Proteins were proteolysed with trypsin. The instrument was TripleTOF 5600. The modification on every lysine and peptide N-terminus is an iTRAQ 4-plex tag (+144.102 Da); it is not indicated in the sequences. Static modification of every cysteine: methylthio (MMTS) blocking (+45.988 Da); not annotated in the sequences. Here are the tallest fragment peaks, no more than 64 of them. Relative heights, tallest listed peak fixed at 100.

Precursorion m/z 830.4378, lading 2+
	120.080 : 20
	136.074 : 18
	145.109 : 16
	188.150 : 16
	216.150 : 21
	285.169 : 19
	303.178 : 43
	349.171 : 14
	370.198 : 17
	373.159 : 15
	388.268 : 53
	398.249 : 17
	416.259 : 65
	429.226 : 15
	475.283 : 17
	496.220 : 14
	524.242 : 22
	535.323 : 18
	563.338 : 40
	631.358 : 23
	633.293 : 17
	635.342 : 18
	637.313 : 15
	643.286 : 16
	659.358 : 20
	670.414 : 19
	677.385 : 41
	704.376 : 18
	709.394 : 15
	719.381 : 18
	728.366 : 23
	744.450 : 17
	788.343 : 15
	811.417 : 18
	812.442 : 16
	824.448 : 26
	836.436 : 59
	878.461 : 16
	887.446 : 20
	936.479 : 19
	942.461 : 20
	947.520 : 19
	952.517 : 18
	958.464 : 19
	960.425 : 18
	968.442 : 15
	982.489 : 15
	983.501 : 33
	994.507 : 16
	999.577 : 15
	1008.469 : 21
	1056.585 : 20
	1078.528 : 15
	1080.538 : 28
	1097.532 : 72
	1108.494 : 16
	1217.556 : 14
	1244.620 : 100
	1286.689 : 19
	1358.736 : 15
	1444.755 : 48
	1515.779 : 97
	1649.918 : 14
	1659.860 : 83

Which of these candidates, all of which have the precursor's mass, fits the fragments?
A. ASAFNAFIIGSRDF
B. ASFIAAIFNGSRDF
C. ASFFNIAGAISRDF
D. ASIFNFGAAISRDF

Answer D: ASIFNFGAAISRDF.

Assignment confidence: 0.99
Explained peaks:
- 524.242: y4
- 836.436: y8
- 983.501: y9
- 1097.532: y10
- 1244.620: y11
- 1444.755: y13
- 216.150: b1
- 303.178: b2
- 416.259: b3
- 563.338: b4
- 677.385: b5
- 824.448: b6
- 952.517: b8
- 1080.538: y10-NH3
- 285.169: b2-H2O
- 398.249: b3-H2O
- 659.358: b5-H2O
- 188.150: a1
- 388.268: a3
- 120.080: Imm-F
- 145.109: whole tag